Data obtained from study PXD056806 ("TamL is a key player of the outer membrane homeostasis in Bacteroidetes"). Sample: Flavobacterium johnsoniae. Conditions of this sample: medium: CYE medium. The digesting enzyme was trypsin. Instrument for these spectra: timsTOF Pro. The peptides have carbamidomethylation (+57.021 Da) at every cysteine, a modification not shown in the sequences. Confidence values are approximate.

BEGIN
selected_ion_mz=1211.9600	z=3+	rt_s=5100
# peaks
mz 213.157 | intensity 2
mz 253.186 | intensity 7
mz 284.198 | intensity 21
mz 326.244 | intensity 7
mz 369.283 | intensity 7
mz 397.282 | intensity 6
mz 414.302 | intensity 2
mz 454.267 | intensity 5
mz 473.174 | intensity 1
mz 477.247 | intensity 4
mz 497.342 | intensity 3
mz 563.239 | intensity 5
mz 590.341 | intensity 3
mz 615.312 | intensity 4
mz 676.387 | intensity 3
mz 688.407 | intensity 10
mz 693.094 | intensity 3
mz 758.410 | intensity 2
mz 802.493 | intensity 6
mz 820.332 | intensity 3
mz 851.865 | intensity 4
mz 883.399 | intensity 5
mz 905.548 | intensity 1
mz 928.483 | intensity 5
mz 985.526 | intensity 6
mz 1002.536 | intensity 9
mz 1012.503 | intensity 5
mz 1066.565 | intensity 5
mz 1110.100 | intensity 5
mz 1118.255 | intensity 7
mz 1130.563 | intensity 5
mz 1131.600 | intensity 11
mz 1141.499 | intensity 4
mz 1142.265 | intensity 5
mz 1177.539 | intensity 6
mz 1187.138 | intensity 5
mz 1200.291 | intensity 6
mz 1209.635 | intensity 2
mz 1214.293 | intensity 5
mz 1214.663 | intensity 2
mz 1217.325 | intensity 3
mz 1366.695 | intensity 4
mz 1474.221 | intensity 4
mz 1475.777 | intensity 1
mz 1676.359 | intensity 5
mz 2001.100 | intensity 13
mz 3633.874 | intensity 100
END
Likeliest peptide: IVALQYSEDELLQYIASLNQYSEHPLAEAVVK (high)
PTMs: none; Calculated monoisotopic mass: 3632.8614 Da; Precursor mass error: -0.9 ppm; Bond coverage: 8 of 31; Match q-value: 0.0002; Taxon: Flavobacterium johnsoniae; Observed mass: 3632.858 Da; Order not shown by the fragments: I1-V2, Q5-Y6, S7-L11, Y14-I15, A16-K32
Peak assignments: 928.48: y17 2+ | 1066.57: y19 2+ | 1130.56: y20 2+ | 1187.14: y21 2+ | 213.16: b2 | 284.20: b3 | 397.28: b4 | 688.41: b6 | 758.41: b7-NH3 | 3633.87: prec